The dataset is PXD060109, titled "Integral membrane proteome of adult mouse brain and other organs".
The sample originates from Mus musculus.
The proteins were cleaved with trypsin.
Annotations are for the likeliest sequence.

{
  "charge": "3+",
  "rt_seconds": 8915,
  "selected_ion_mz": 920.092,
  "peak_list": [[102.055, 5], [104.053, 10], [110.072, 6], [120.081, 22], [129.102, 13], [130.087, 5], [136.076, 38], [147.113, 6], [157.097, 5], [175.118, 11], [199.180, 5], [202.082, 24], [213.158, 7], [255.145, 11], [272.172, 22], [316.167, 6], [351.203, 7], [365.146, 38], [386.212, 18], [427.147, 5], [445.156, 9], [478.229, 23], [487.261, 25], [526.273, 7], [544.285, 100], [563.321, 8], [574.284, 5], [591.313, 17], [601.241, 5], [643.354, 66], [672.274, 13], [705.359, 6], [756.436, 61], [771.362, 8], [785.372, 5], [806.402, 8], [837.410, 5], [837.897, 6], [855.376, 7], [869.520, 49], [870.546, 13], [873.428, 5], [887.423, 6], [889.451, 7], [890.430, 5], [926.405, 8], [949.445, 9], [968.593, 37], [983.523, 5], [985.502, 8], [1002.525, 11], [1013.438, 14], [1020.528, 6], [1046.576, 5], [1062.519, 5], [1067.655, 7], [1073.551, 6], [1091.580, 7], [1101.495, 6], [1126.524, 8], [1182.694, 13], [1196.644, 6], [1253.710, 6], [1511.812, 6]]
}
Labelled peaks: y1 +K 147.11, y3 +GF 351.20, y7 855.38, y8 +A 926.41, y9 +S 1013.44, y10 +L 1126.52, y19 2+ 1101.50, b3 +MAI 316.17, y1-H2O 129.10, y1-NH3 130.09, y9-CH4SO 949.45, y10-CH4SO 1062.52, immonium E 102.06, immonium M 104.05, immonium F 120.08, immonium Y 136.08
Peptide: MAILQYVTESMAYMLSANM(ox)DQGFK, probability 0.90
Monoisotopic mass: 2757.2522 Da
Matched intensity: 19%
Bonds covered: 8 of 23
Precursor neutral mass: 2757.254 Da
Order taken from the database: M1-I3, L4-Q5, Y6-M14, N18-Q21, G22-F23
Probably mixed in: SNYLLNTTIAGVEEADVVLLVGTNPR/3 at m/z 920.16, with y1 175.12, b2 202.08, y2 272.17, b3 365.15, y3 386.21, b4 478.23, y4 487.26, y5 544.29, b5 591.31, y6 643.35, b6 705.36, y7 756.44, b7 806.40, y8 869.52, y9 968.59, y10 1067.66, b10 1091.58, y11 1182.69, y14 1511.81